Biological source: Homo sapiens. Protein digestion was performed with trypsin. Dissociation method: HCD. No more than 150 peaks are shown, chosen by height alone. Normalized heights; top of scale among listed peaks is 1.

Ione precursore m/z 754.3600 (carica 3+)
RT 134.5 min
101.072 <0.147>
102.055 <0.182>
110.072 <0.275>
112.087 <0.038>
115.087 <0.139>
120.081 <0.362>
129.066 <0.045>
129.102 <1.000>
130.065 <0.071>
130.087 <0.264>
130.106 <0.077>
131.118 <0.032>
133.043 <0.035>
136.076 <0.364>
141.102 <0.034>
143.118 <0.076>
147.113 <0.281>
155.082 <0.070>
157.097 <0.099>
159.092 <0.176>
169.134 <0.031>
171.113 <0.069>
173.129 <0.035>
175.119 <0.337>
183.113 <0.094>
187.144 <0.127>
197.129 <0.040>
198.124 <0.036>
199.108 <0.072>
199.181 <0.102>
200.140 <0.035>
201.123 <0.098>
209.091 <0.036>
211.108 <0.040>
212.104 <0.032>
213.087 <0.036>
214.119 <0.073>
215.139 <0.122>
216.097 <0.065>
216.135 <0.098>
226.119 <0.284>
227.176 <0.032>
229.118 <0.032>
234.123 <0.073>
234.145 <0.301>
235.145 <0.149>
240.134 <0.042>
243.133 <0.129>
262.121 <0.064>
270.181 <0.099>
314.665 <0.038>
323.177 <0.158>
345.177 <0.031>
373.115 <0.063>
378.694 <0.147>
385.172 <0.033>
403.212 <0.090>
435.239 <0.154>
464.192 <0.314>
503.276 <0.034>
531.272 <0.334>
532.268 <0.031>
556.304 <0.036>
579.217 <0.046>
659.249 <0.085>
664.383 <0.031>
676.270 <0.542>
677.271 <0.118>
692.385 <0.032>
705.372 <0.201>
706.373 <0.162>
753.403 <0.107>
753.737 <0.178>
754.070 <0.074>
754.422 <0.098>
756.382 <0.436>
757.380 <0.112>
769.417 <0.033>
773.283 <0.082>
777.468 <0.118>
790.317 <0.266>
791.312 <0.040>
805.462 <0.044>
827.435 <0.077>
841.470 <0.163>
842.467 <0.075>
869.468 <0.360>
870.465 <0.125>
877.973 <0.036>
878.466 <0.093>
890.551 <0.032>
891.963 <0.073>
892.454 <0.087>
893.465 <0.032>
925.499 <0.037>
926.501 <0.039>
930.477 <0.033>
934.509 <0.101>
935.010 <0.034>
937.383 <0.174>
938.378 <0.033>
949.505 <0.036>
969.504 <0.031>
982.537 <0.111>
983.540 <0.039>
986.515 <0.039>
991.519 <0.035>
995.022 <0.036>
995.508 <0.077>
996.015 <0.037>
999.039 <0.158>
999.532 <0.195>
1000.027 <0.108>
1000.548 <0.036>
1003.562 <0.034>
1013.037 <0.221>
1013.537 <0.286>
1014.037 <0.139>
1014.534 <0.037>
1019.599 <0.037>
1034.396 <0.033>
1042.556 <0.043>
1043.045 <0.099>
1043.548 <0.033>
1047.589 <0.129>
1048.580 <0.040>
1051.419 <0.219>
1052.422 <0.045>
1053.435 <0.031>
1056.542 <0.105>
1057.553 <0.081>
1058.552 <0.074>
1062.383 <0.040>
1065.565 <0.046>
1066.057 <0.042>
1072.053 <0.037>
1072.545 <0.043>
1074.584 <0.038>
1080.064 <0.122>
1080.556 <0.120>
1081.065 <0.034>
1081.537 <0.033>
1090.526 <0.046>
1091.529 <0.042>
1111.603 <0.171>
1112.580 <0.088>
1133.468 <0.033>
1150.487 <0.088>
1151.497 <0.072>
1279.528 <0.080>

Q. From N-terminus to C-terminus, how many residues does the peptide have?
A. 18 residues in total.

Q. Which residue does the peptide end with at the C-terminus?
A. Arginine (R)

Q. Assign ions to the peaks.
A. 175.119 y1 +R, 464.192 y3 +C[+57.0215]E, 579.217 y4 +D, 676.270 y5 +P, 790.317 y6 +N, 937.383 y7 +F, 1051.419 y8 +N, 1150.487 y9 +V, 1279.528 y10 +E, 403.212 b3 +RVM[+15.9949], 531.272 b4 +Q, 314.665 b5++ +P, 756.382 b6 +Q, 378.694 b6++, 869.468 b7 +I, 435.239 b7++, 982.537 b8 +L, 1111.603 b9 +E, 556.304 b9++, 659.249 y5-NH3, 773.283 y6-NH3, 1034.396 y8-NH3, 1133.468 y9-NH3, 692.385 b6-CH4SO, 805.462 b7-CH4SO, 1047.589 b9-CH4SO, 503.276 a4, 841.470 a7, 373.115 PDC[+57.0215] internal, 101.072 Imm-Q, 102.055 Imm-E, 112.087 Imm-R-NH3, 120.081 Imm-F, 133.043 Imm-C(cam), 677.271 y5 M+1, 757.380 b6 M+1, 842.467 a7 M+1, 870.465 b7 M+1, 938.378 y7 M+1, 983.540 b8 M+1, 1052.422 y8 M+1, 1151.497 y9 M+1

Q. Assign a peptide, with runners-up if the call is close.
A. {"RVM[+15.9949]QPQILEVNFNPDC[+57.0215]ER": "90%"}

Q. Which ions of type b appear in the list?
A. b3, b4, b5, b6, b7, b8 and b9.